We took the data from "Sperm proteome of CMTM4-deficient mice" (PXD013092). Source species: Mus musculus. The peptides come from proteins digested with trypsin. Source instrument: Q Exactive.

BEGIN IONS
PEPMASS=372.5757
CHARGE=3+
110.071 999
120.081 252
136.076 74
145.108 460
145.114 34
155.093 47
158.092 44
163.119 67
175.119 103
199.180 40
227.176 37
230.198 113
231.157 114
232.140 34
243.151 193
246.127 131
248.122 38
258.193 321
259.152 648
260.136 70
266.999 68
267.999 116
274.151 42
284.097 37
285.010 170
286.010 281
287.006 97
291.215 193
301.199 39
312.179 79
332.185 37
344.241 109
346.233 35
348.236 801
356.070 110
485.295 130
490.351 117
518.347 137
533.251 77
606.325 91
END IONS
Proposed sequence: [+144.1021]-IIFLHGK[+144.1021]
Certainty: 0.95
Modifications: an iTRAQ 4-plex tag on the N-terminus and an iTRAQ 4-plex tag on K7
Elemental formula: C49[13C]6H90N12[15N]2O10
Calculated monoisotopic mass: 1114.7106 Da
Precursor mass error: -4.8 ppm
Intensity explained: 56%
Backbone bonds with an ion: 5 of 6
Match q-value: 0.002
Protein's organism: Mus musculus
Precursor neutral mass: 1114.705 Da
Fragment assignments: 291.22 [y1], 348.24 [y2], 485.30 [y3], 243.15 [y3++], 258.19 [b1], 518.35 [b3], 230.20 [a1], 490.35 [a3], 110.07 [immonium H], 120.08 [immonium F], 145.11 [whole tag]